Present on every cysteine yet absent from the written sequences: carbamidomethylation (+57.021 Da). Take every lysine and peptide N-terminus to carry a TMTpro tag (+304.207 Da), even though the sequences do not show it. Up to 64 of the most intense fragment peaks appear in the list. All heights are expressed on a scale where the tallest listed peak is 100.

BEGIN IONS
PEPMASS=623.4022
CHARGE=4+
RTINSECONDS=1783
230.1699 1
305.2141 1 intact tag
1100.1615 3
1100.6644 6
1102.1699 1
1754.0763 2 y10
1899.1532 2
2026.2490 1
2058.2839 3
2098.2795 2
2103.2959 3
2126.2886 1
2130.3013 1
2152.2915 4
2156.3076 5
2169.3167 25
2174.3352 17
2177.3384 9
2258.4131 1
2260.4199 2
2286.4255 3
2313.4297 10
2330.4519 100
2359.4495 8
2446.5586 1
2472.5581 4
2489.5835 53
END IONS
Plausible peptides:
1. KTSTSQKPLRK [low]
Observed mass: 2489.580 Da

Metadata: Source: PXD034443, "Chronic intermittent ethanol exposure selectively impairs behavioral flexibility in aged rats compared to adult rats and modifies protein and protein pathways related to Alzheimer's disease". The sample derives from Rattus norvegicus. The sample: material: hippocampus; time: aged (70 weeks old at start); tmt mix: ethanol gavage and water gavage rats; fraction: 3. Proteolysis was carried out with trypsin. The spectra were recorded on Q Exactive HF.